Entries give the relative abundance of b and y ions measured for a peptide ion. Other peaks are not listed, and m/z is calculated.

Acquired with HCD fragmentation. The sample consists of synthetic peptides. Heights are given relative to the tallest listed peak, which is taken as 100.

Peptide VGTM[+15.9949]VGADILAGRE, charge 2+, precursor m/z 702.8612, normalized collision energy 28
148.06   1 y1+
157.10   2 b2+
258.14   6 b3+
304.16   2 y2+
361.18   21 y3+
405.18   29 b4+
432.22   26 y4+
500.77   1 y10++
504.25   18 b5+
545.30   23 y5+
561.27   2 b6+
574.29   11 y11++
624.82   12 y12++
629.33   5 b13++
632.31   3 b7+
653.33   5 y13++
658.39   17 y6+
747.33   4 b8+
773.42   20 y7+
844.45   16 y8+
860.42   3 b9+
901.47   100 y9+
973.50   3 b10+
1000.54   36 y10+
1044.54   2 b11+
1147.58   5 y11+
1248.63   1 y12+
1305.65   2 y13+

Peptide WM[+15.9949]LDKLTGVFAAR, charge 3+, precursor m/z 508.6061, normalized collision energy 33
175.12   24 y1+
232.63   5 y4++
246.16   10 y2+
317.19   34 y3+
334.12   11 b2+
464.26   100 y4+
481.79   8 y9++
539.31   9 y10++
563.33   15 y5+
595.85   22 y11++
620.35   71 y6+
669.37   35 y12++
690.33   7 b5+
721.40   81 y7+
834.48   28 y8+

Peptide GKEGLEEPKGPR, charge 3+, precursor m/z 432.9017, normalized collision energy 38
175.12   17 y1+
186.12   21 b2+
229.15   2 y4++
272.17   6 y2+
277.67   28 y5++
315.17   7 b3+
329.19   49 y3+
342.20   1 y6++
372.18   2 b7++
372.19   2 b4+
406.72   4 y7++
457.29   28 y4+
463.26   5 y8++
485.27   3 b5+
491.77   16 y9++
554.34   100 y5+
556.29   4 y10++
614.31   3 b6+
683.38   24 y6+
743.36   3 b7+
812.43   32 y7+
925.51   3 y8+
982.53   4 y9+